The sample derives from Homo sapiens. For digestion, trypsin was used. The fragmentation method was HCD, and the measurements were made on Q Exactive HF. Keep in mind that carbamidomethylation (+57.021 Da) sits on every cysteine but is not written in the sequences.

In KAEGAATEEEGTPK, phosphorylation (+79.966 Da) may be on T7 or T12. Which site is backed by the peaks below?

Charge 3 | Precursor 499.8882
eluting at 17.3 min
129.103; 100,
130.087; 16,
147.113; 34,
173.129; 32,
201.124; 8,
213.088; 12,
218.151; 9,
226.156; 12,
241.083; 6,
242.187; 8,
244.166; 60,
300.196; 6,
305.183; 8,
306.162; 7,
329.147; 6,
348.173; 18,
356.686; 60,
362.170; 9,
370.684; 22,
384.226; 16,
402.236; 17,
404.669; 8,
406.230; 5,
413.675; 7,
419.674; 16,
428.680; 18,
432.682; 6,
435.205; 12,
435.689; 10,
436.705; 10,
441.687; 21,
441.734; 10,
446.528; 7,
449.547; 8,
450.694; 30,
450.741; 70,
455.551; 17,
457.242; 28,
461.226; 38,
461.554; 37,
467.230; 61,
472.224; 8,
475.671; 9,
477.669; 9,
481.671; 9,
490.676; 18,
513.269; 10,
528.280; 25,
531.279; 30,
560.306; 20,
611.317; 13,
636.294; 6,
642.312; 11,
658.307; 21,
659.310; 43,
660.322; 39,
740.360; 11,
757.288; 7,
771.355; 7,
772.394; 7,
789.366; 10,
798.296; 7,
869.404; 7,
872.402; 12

The peptide is KAEGAAT(ph)EEEGTPK, with the modification on T7. Localization to T7 is in line with y4+ at 402.236, y5+ at 531.279 and y6+ at 660.322; localization to T12 is not.

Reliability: 0.99
What each peak is:
ion	m/z
y1+	147.113
y2+	244.166
y4+	402.236
y5+	531.279
y6+	660.322
y7+	789.366
b5+	457.242
b6+	528.280
b8++	419.674
y1-H2O+	129.103
y1-NH3+	130.087
y2-H2O+	226.156
y4-H2O+	384.226
y5-H2O+	513.269
y6-H2O+	642.312
y7-H2O+	771.355
y8-H3PO4+	872.402
y8-H3PO4++	436.705
y9-H3PO4++	472.224
y13-H3PO4++	636.294
b7-H3PO4+	611.317
b7-H3PO4++	306.162
b8-H3PO4+	740.360
b8-H3PO4++	370.684
b9-H3PO4+	869.404
b9-H3PO4++	435.205
precursor-H3PO4+++	467.230
internal AEGA	329.147